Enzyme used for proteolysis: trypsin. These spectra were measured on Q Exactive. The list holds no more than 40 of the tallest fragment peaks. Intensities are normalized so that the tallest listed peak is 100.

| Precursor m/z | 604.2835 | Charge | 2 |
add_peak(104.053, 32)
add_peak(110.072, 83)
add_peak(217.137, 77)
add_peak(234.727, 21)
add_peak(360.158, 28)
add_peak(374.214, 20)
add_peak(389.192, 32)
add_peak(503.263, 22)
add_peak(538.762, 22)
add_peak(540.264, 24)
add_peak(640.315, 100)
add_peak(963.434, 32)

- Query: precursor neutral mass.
  The calculation (m/z − 1.00728) × 2 returns 1206.552 Da.

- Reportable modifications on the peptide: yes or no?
  No reportable modification.

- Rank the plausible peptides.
  MIDAHHEQAR
Confidence: high
Could also be: none found

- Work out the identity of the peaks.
  640.315: y5 | 110.072: Imm-H | 217.137: a2 | 104.053: Imm-M | 389.192: y6++ | 963.434: y8 | 360.158: b3 | 538.762: y9++ | 503.263: y4 | 374.214: y3

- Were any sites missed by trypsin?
  No site was missed.